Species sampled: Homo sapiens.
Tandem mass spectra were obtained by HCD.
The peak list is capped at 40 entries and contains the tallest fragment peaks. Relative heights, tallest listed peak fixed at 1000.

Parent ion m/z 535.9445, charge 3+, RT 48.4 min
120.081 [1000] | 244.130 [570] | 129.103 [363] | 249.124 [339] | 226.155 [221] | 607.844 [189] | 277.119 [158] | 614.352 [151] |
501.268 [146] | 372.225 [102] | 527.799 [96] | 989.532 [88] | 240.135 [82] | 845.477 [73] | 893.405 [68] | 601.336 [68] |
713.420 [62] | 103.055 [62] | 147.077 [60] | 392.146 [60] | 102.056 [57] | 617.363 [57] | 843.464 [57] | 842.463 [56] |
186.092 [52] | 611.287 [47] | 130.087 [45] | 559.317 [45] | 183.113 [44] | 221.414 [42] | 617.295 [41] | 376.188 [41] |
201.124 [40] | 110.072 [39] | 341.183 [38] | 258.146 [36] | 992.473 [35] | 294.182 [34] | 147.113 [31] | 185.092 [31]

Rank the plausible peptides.
FEDPKFEVIEKPQ
Reliability: almost certain

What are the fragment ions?
120.081 (imm. F); 244.130 (y2); 249.124 (a2); 226.155 (int. PK); 607.844 (y10^2); 277.119 (b2); 614.352 (y5); 501.268 (y4); 372.225 (y3); 989.532 (y8); 240.135 (int. EK-H2O); 893.405 (b7); 601.336 (int. PKFEV); 713.420 (y6); 147.077 (y1); 392.146 (b3); 102.056 (imm. E); 843.464 (y7+i); 842.463 (y7); 559.317 (y9^2); 617.295 (b5); 376.188 (int. FEV); 341.183 (int. DPK); 258.146 (int. EK); 992.473 (b8)